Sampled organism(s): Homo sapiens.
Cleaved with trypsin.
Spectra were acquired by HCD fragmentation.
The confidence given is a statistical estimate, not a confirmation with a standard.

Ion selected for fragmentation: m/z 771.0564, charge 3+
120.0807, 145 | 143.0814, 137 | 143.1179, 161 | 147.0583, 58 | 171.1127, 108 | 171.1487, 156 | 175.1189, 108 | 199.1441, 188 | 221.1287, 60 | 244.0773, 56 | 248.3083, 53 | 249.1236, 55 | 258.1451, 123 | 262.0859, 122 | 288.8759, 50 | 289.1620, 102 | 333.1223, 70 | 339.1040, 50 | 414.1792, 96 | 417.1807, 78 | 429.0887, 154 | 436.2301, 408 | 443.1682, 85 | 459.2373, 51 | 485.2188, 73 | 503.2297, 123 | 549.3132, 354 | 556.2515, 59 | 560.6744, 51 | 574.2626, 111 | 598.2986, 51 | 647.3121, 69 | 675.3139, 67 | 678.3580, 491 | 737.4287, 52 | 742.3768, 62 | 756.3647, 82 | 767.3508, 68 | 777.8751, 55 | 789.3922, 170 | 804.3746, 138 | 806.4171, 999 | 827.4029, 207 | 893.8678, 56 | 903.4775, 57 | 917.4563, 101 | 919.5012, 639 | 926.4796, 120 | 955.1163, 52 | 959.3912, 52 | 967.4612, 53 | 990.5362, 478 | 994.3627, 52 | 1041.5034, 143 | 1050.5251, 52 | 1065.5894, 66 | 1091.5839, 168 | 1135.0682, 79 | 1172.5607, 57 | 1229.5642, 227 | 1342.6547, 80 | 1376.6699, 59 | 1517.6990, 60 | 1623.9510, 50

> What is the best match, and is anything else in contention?
(carb)-GLSMAATFIGNNTAIQEIFNR [very strong, 99%]

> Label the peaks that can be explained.
175.1189 y1, 289.1620 y2, 436.2301 y3, 549.3132 y4, 678.3580 y5, 806.4171 y6, 919.5012 y7, 990.5362 y8, 1091.5839 y9, 503.2297 b5, 574.2626 b6, 675.3139 b7, 789.3922 y6-NH3, 414.1792 b4-H2O, 485.2188 b5-H2O, 556.2515 b6-H2O, 804.3746 b8-H2O, 917.4563 b9-H2O, 143.0814 AA internal, 143.1179 IG-CO internal, 171.1127 IG internal, 221.1287 TF-CO internal, 249.1236 TF internal, 120.0807 imm. F

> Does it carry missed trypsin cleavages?
No missed sites.